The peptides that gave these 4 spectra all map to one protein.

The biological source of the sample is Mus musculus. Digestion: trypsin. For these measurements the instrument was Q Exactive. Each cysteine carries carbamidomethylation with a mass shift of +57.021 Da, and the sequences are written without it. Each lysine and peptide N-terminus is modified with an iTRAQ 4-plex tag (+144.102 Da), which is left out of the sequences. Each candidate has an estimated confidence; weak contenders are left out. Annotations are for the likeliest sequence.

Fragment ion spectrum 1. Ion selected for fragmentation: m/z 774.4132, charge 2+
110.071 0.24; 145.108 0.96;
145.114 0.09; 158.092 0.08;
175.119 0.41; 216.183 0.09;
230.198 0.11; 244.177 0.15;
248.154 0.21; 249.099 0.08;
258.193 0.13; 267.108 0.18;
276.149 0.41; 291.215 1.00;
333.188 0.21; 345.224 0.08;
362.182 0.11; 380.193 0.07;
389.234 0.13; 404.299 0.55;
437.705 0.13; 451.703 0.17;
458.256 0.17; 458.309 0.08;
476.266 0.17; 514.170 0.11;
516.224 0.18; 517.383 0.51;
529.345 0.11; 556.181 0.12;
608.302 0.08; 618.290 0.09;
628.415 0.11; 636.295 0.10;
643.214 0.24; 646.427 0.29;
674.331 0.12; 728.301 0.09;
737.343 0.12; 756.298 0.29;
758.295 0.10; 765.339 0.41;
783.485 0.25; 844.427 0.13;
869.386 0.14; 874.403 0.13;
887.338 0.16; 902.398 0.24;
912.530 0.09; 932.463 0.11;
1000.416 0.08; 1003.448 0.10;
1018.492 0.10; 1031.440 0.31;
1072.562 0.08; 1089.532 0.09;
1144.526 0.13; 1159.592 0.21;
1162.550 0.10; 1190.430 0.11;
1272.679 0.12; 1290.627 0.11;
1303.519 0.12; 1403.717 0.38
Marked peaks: 291.215 is y1 +K, 404.299 is y2 +L, 517.383 is y3 +L, 646.427 is y4 +E, 783.485 is y5 +H, 912.530 is y6 +E, 1072.562 is y7 +C, 1159.592 is y8 +S, 1272.679 is y9 +L, 276.149 is b1 +M, 389.234 is b2 +L, 476.266 is b3 +S, 636.295 is b4 +C, 765.339 is b5 +E, 902.398 is b6 +H, 451.703 is b6²⁺, 1031.440 is b7 +E, 516.224 is b7²⁺, 1144.526 is b8 +L, 628.415 is y4-H2O, 458.256 is b3-H2O, 618.290 is b4-H2O, 248.154 is a1, 608.302 is a4, 737.343 is a5, 874.403 is a6, 1003.448 is a7, 249.099 is int. EH-H2O, 267.108 is int. EH, 362.182 is int. HEL-H2O, 380.193 is int. HEL, 514.170 is int. SCEH, 556.181 is int. CEHE, 110.071 is immonium H, 145.108 is tag ion
Match: MLSCEHELLK
Reliability: 0.99

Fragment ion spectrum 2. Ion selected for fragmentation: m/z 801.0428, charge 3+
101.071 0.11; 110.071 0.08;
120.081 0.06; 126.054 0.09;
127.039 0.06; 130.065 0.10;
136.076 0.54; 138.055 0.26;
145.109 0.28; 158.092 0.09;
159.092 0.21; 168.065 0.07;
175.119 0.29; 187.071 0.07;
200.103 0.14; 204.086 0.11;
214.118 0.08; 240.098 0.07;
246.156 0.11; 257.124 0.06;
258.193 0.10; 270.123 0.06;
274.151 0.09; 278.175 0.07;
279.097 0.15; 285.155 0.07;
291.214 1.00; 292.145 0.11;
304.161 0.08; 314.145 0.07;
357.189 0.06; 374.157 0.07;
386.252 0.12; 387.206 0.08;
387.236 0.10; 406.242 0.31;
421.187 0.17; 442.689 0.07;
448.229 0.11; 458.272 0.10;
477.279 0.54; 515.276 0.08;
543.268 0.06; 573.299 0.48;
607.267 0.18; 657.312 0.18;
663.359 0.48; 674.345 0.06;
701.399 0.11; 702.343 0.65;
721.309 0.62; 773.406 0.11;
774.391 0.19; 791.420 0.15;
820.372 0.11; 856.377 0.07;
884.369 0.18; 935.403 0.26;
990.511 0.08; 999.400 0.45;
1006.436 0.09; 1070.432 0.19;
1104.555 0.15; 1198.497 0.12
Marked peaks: 291.214 is y1 +K, 406.242 is y2 +D, 477.279 is y3 +A, 663.359 is y4 +W, 791.420 is y5 +Q, 990.511 is y7 +AQ, 1104.555 is y8 +N, 292.145 is b1 +M(ox), 421.187 is b2 +E, 607.267 is b3 +W, 721.309 is b4 +N, 884.369 is b5 +Y, 999.400 is b6 +D, 1070.432 is b7 +A, 1198.497 is b8 +Q, 773.406 is y5-H2O, 774.391 is y5-NH3, 387.206 is y5-H2O²⁺, 357.189 is b2-CH4SO, 543.268 is b3-CH4SO, 657.312 is b4-CH4SO, 820.372 is b5-CH4SO, 935.403 is b6-CH4SO, 1006.436 is b7-CH4SO, 856.377 is a5, 187.071 is int. DA, 200.103 is int. AQ, 214.118 is int. VN, 257.124 is int. QQ, 279.097 is int. YD, 285.155 is int. VNA, 314.145 is int. NAQ, 101.071 is immonium Q, 136.076 is immonium Y, 159.092 is immonium W, 145.109 is tag ion
Match: M(ox)EWNYDAQVNAQQWADK
Reliability: 0.99

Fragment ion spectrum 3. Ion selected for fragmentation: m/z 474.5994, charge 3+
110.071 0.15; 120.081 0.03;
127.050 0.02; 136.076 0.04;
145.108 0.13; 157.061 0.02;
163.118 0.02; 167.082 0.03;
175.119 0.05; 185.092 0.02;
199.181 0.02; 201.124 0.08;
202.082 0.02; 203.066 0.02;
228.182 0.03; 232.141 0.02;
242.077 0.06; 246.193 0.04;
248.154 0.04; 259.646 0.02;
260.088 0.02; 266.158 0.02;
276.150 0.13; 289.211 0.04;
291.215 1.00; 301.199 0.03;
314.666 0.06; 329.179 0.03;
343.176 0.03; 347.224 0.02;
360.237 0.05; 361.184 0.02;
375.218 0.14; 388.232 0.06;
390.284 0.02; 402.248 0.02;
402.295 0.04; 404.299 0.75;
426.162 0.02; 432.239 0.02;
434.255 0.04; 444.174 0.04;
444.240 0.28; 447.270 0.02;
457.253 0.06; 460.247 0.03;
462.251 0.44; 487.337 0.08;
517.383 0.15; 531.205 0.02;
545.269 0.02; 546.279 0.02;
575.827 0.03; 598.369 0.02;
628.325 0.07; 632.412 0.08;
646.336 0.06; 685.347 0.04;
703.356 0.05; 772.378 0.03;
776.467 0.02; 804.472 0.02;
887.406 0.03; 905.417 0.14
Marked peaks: 291.215 is y1 +K, 404.299 is y2 +L, 517.383 is y3 +L, 632.412 is y4 +D, 776.467 is y6 +GS, 276.150 is b1 +M, 375.218 is b2 +V, 462.251 is b3 +S, 646.336 is b5 +PS, 703.356 is b6 +G, 905.417 is b8 +SD, 444.240 is b3-H2O, 628.325 is b5-H2O, 685.347 is b6-H2O, 772.378 is b7-H2O, 887.406 is b8-H2O, 248.154 is a1, 347.224 is a2, 434.255 is a3, 167.082 is int. SP-H2O, 185.092 is int. SP, 203.066 is int. SD, 242.077 is int. GSD-H2O, 260.088 is int. GSD, 444.174 is int. PSGSD, 145.108 is tag ion
Match: MVSPSGSDLLK
Reliability: 0.99

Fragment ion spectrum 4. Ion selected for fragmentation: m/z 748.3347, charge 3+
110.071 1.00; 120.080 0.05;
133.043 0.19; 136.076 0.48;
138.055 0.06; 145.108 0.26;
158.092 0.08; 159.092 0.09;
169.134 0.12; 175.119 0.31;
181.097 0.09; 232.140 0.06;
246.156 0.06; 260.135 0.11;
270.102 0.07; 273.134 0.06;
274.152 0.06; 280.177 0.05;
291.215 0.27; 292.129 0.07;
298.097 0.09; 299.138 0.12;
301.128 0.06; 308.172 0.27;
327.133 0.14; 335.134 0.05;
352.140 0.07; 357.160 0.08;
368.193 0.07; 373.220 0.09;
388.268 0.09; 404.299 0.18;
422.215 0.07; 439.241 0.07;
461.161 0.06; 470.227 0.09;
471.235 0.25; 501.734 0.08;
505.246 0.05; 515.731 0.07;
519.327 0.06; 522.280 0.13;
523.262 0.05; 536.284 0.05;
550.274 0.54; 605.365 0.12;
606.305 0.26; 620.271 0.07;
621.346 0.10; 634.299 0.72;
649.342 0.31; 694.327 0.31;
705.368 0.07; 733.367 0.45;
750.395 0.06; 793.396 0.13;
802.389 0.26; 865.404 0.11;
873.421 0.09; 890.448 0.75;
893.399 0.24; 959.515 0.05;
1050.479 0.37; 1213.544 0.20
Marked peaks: 175.119 is y1 +R, 232.140 is y2 +G, 523.262 is y4 +YQ, 694.327 is y6 +GN, 793.396 is y7 +V, 890.448 is y8 +P, 1050.479 is y9 +C, 1213.544 is y10 +Y, 308.172 is b1 +Y, 471.235 is b2 +Y, 634.299 is b3 +Y, 733.367 is b4 +V, 893.399 is b5 +C, 515.731 is b6²⁺ +H, 158.092 is y1-NH3, 873.421 is y8-NH3, 280.177 is a1, 606.305 is a3, 705.368 is a4, 865.404 is a5, 270.102 is int. CH-CO, 273.134 is int. HY-CO, 292.129 is int. YQ, 298.097 is int. CH, 299.138 is int. YY-CO, 301.128 is int. HY, 327.133 is int. YY, 335.134 is int. GNY, 357.160 is int. CPV, 368.193 is int. PVGN, 461.161 is int. CHY, 110.071 is immonium H, 133.043 is immonium C(cam), 136.076 is immonium Y, 145.108 is tag ion
Match: YYYVCHYCPVGNYQGR
Reliability: 0.99

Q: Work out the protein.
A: Cysteine-rich secretory protein 1 (Crisp1, Q03401).

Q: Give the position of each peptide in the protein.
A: MVSPSGSDLLK (52-62), MEWNYDAQVNAQQWADK (63-79), YYYVCHYCPVGNYQGR (164-179), MLSCEHELLK (221-230).

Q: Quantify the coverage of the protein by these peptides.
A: Coverage: 54 of 244 residues, 22%.